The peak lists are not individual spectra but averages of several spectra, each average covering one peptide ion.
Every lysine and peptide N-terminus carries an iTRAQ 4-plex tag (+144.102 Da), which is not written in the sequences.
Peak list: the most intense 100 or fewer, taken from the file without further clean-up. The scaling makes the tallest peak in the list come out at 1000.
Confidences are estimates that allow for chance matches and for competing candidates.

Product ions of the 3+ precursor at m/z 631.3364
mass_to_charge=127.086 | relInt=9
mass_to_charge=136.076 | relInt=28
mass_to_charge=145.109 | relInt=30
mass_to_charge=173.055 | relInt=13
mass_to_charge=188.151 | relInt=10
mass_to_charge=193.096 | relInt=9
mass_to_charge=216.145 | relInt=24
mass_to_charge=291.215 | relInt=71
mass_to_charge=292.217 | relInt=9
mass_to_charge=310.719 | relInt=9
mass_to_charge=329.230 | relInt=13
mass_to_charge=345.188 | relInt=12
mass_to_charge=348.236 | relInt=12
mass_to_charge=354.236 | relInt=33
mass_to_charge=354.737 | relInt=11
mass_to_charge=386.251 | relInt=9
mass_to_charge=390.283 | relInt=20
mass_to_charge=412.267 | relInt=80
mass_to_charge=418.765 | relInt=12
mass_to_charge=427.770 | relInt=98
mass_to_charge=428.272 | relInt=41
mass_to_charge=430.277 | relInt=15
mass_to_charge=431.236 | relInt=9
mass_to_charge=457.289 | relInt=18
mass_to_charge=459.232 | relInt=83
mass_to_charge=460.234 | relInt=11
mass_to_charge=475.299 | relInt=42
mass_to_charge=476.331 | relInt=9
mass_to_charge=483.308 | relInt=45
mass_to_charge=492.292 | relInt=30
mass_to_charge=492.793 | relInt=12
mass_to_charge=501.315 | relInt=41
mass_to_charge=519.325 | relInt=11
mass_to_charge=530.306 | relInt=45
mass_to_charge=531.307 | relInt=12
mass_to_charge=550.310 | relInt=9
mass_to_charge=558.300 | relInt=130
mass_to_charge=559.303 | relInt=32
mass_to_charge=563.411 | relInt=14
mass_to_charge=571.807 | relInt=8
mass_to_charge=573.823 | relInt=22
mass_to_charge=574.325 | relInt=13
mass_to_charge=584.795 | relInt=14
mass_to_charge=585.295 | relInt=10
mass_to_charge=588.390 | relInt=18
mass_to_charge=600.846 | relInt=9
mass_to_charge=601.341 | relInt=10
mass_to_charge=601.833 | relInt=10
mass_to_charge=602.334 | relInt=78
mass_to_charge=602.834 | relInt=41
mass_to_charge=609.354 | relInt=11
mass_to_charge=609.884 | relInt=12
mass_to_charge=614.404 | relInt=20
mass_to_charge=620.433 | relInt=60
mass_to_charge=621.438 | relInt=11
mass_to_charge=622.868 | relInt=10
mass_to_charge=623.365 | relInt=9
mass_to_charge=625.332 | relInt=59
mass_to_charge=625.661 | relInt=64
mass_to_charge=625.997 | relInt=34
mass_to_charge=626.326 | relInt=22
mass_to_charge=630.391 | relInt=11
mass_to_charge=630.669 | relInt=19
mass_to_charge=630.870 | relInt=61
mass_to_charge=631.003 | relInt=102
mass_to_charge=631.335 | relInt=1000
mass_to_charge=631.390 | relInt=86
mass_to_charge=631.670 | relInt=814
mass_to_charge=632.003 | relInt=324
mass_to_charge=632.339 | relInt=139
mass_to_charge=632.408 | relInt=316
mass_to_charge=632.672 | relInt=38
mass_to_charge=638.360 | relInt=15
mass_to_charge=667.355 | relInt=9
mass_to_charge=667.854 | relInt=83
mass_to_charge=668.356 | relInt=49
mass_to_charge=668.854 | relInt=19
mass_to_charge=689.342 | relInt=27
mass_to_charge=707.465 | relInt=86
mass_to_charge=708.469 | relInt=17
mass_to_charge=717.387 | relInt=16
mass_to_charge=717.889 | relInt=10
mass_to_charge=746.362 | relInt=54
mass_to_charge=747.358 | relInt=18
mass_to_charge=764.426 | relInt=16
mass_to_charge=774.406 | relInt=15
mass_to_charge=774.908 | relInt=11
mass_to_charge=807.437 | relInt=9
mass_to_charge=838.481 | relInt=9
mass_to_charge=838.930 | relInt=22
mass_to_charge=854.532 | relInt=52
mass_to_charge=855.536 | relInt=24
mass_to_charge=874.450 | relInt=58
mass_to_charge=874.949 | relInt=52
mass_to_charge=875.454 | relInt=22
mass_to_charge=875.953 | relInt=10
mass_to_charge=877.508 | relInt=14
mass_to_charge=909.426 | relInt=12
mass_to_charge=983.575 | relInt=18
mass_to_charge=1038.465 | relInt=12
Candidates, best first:
  AENVMGYEFSGKK (confident)
Modifications: only the fixed ones
Intensity explained: 75%
Bonds covered: 12 of 12
Protein match: Serine-repeat antigen protein 5 (SERA5, Q9TY95)
Order taken from the database: none
Annotated peaks:
291.22 y1
563.41 y2
620.43 y3
310.72 y3²⁺
707.47 y4
354.24 y4²⁺
854.53 y5
427.77 y5²⁺
983.58 y6
492.29 y6²⁺
573.82 y7²⁺
602.33 y8²⁺
667.85 y9²⁺
717.39 y10²⁺
774.41 y11²⁺
838.93 y12²⁺
216.15 b1
345.19 b2
459.23 b3
558.30 b4
689.34 b5
746.36 b6
909.43 b7
1038.47 b8
418.77 y5-H2O²⁺
188.15 a1
431.24 a3
530.31 a4
625.33 p-H2O³⁺
631.34 p³⁺
136.08 immonium Y
145.11 intact tag
292.22 y1+i
354.74 y4²⁺+i
428.27 y5²⁺+i
460.23 b3+i
492.79 y6²⁺+i
531.31 a4+i
559.30 b4+i
574.33 y7²⁺+i
602.83 y8²⁺+i
621.44 y3+i
625.66 p-H2O³⁺+i
626.00 p-H2O³⁺+2i
626.33 p-H2O³⁺+3i
631.67 p³⁺+i
632.00 p³⁺+2i
632.34 p³⁺+3i
668.36 y9²⁺+i
668.85 y9²⁺+2i
708.47 y4+i
717.89 y10²⁺+i
747.36 b6+i
774.91 y11²⁺+i
855.54 y5+i

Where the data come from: Organism: Plasmodium falciparum. The spectra were recorded with HCD fragmentation.